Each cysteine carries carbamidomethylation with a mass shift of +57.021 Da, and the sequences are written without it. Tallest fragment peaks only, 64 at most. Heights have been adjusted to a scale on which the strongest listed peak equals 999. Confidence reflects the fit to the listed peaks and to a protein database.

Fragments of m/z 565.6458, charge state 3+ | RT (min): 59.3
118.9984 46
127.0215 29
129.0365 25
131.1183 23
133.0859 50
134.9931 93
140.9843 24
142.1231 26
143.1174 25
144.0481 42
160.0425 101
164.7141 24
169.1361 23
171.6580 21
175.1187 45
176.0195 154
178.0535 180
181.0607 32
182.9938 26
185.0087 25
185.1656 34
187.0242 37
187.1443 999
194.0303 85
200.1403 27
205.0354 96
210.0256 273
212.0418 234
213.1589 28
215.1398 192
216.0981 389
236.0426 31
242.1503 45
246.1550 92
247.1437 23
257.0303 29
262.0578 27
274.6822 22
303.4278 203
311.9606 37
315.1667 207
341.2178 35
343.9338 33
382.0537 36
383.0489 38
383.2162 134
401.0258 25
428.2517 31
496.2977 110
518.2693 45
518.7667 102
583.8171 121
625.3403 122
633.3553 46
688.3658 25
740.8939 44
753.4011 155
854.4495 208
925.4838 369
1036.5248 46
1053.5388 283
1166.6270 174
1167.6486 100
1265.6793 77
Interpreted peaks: 175.12 (y1), 246.16 (y2), 383.22 (y3), 496.30 (y4), 625.34 (y5), 753.40 (y6), 854.45 (y7), 925.48 (y8), 1053.54 (y9), 1166.63 (y10), 583.82 (y10++), 1265.68 (y11), 633.36 (y11++), 740.89 (y13++), 215.14 (b2), 1036.52 (y9-NH3), 518.27 (y9-H2O++), 518.77 (y9-NH3++), 688.37 (y12-H2O++), 187.14 (a2), 185.17 (int. VL-CO), 213.16 (int. VL), 216.10 (int. SQ), 242.15 (int. LQ), 315.17 (int. SQV), 341.22 (int. QVL), 428.25 (int. LSQV)
ID: TLSQVLQATQELHAR
ID confidence: very high
Mods: none | Molecular formula: C72H123N23O24 | Theoretical neutral mass: 1693.9111 Da | Error: +2.6 ppm | Cleavages seen: 12 of 14 | Source protein: Nuclear pore protein (Dvir\GJ19033, B4M326) | Observed mass: 1693.916 Da | Order not fixed by the main ion series: T1-L2, S3-Q4

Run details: Origin (species): Drosophila virilis. FLAG pull-down; on-bead trypsin digestion, reduction, alkylation, desalting; Ultimate 3000 nanoLC, 15 cm ReproSil C18-AQ column, 50-min acetonitrile gradient; Q Exactive HF, data-dependent top-10 acquisition, label-free. Recorded for this sample: treatment: FLAG pull-down of MSL2vir-FLAG; extract: anti-FLAG affinity purification, on-bead tryptic digest. Protease: trypsin. Fragmentation by HCD; spectra measured on Q Exactive HF.